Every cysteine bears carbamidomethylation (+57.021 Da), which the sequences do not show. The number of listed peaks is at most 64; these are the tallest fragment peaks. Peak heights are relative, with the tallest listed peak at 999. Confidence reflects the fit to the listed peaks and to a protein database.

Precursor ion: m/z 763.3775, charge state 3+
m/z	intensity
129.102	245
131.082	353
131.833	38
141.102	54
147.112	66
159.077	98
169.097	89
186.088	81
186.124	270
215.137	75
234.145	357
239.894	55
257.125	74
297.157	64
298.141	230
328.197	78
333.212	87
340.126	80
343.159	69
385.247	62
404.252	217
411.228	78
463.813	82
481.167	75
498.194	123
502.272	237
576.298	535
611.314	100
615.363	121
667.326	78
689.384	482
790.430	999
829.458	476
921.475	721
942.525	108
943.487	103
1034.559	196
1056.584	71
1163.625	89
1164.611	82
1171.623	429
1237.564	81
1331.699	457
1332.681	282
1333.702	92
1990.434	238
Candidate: SANNQEQGKPAEIMTIGDAVSK [0.99]
Calculated mass: 2287.1114 Da; Precursor error: -0.3 ppm; Matched intensity: 64%; Organism: Trichoplusia ni; Precursor neutral mass: 2287.111 Da; Specificity: one end was not made by the enzyme; Order taken from the database: S1-A2, N3-K9, P10-E12, G17-D18
Fragment matches:
129.102	245	y1-H2O
131.082	353	a2
131.833	38	n/a
141.102	54	internal PA-CO
147.112	66	y1
159.077	98	b2
169.097	89	internal PA
186.088	81	internal AN
186.124	270	internal GK
215.137	75	internal TI
234.145	357	y2
239.894	55	n/a
257.125	74	n/a
297.157	64	n/a
298.141	230	internal PAE
328.197	78	n/a
333.212	87	y3
340.126	80	n/a
343.159	69	n/a
385.247	62	n/a
404.252	217	y4
411.228	78	internal PAEI
463.813	82	n/a
481.167	75	n/a
498.194	123	b5-NH3
502.272	237	n/a
576.298	535	y6
611.314	100	n/a
615.363	121	n/a
667.326	78	n/a
689.384	482	y7
790.430	999	y8
829.458	476	n/a
921.475	721	y9
942.525	108	n/a
943.487	103	n/a
1034.559	196	y10
1056.584	71	n/a
1163.625	89	n/a
1164.611	82	n/a
1171.623	429	n/a
1237.564	81	n/a
1331.699	457	y13
1332.681	282	n/a
1333.702	92	n/a
1990.434	238	n/a

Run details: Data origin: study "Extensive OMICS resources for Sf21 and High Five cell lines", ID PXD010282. The study's record names Spodoptera frugiperda and Trichoplusia ni. The sample: strain: High Five; material: cells; extract: tryptic peptides, high pH reversed-phase prefractionated; method: MaxQuant Andromeda peak list, HCD FTMS. The digest was prepared with trypsin. Processing: isotope clusters collapsed and converted to charge 1; other peaks left as measured.